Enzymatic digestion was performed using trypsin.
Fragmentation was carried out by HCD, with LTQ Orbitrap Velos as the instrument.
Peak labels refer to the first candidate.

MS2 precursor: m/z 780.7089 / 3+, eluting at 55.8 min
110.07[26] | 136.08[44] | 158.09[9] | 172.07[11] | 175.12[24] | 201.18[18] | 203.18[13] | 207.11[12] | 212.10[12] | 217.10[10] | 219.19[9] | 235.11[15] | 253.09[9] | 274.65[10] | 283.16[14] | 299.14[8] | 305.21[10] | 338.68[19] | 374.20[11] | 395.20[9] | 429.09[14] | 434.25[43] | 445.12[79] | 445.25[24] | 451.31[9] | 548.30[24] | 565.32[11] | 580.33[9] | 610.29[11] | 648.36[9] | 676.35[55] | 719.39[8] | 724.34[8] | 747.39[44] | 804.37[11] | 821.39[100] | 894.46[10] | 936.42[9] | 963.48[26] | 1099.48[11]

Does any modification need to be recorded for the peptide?
Yes, report an iTRAQ 8-plex tag on the N-terminus.

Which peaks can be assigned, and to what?
y(1) +R at 175.12 | y(3) +GY at 395.20 | y(5) +SQ at 610.29 | y(6) +N at 724.34 | y(7) +P at 821.39 | y(8) +D at 936.42 | y(9) +Y at 1099.48 | b(1) +[iTRAQ8plex]-E at 434.25 | b(2) +N at 548.30 | b(3) +Q at 676.35 | b(4) +A at 747.39 | b(5) +F at 894.46 | y(1)-NH3 at 158.09 | y(7)-NH3 at 804.37 | b(6)-H2O at 963.48 | a(3) at 648.36 | a(4) at 719.39 | FS-CO internal at 207.11 | PN internal at 212.10 | FS-H2O internal at 217.10 | FS internal at 235.11 | PNS internal at 299.14 | imm Y at 136.08 | tag ion at 305.21

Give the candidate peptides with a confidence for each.
[iTRAQ8plex]-ENQAFSFLYDPNSQGYR
Est. probability: 99%
Close rivals: none found